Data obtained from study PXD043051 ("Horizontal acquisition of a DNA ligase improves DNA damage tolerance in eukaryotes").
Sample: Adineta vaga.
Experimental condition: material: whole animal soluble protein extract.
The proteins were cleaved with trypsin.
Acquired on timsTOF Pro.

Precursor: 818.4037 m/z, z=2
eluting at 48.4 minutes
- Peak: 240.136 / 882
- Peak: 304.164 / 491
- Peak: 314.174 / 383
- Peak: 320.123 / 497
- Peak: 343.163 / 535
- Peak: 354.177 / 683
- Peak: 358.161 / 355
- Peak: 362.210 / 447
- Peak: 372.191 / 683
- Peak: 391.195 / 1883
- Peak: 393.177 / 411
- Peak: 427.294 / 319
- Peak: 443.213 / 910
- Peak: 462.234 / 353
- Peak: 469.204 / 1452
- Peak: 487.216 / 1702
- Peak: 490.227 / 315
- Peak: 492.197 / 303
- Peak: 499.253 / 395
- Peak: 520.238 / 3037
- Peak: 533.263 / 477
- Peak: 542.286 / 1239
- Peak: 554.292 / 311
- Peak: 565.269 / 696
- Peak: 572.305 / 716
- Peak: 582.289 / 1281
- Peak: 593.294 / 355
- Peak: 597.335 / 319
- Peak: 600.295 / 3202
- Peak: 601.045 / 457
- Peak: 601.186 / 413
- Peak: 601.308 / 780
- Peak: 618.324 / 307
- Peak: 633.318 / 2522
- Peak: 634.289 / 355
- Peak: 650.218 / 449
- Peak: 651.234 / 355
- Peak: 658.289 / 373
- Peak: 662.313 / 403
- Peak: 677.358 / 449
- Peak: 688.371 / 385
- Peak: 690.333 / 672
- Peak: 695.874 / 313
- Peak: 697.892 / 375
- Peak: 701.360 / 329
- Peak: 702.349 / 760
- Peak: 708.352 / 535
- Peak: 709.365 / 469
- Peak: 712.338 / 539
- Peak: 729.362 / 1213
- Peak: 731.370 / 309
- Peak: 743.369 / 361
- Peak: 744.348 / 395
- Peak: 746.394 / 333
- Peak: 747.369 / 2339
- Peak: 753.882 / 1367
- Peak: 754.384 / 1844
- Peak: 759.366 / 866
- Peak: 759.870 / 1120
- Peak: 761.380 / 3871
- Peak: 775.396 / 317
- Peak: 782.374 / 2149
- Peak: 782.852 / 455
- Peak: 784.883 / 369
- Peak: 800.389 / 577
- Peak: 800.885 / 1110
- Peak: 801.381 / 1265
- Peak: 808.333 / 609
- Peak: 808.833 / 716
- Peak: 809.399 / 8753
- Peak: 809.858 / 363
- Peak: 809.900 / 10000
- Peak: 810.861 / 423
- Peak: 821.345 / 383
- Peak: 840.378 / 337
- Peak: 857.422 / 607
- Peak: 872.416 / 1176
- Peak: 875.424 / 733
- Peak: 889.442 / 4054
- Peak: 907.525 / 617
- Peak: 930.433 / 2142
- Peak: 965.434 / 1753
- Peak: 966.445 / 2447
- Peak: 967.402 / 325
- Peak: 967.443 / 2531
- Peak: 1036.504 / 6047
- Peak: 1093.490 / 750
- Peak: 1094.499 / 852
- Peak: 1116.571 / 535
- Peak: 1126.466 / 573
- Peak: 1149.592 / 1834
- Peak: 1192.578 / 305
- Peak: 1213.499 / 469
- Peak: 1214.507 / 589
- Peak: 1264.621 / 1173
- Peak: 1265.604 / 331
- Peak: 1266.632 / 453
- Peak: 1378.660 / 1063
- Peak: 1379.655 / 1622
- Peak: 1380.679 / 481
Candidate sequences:
#1 EKNDLFQQLESER: 50%
#2 EKNDIFQQLESER: 50%
Mass alone cannot separate the I and L versions.
Measured neutral mass: 1634.793 Da
Peak assignments for the first candidate: 240.136 = b2-H2O | 304.164 = y2 | 343.163 = int(NDL) | 354.177 = b3-H2O | 372.191 = b3 | 391.195 = y3 | 469.204 = b4-H2O | 487.216 = b4 | 490.227 = int(NDLF) | 499.253 = int(QQLE) | 520.238 = y4 | 572.305 = a5 | 582.289 = b5-H2O | 600.295 = b5 | 633.318 = y5 | 729.362 = b6-H2O | 743.369 = y6-H2O | 744.348 = y6-NH3 | 747.369 = b6 | 753.882 = y12++ | 754.384 = y12++ isotope | 761.380 = y6 | 809.399 = p-H2O++ | 809.900 = p-H2O++ isotope | 857.422 = b7-H2O | 872.416 = y7-NH3 | 875.424 = b7 | 889.442 = y7 | 1036.504 = y8 | 1116.571 = b9 | 1149.592 = y9 | 1264.621 = y10 | 1378.660 = y11 | 1379.655 = y11 isotope